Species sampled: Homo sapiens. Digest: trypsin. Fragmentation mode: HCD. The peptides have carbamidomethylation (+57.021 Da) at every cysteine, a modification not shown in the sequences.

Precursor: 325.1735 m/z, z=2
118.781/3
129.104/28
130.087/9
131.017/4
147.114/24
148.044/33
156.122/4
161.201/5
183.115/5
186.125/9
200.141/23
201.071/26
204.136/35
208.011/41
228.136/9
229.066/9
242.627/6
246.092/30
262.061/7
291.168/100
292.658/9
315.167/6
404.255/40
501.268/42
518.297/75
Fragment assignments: y1 +K 147.114 | y2 +G 204.136 | y3 +S 291.168 | y4 +I 404.255 | y5 +N 518.297 | b2 +MN 246.092 | y1-18 129.104 | y1-17 130.087 | y2-18 186.125 | y5-17 501.268 | b2-17 229.066 | internal-NI-28 200.141 | internal-NI 228.136 | internal-NIS 315.167
Top hit: MNISGK
Match probability: 99%
Lower-ranked matches: none
Modified residues: none | Formula: C26H48N8O9S | Calculated monoisotopic mass: 648.3265 Da | Precursor mass error: +9.2 ppm | Bonds covered: 5 of 5 | Protein: ADP-ribosylation factor GTPase-activating protein 3 (ARFGAP3, Q9NP61) | Taxon: Homo sapiens | Neutral mass: 648.332 Da | Order taken from the database: none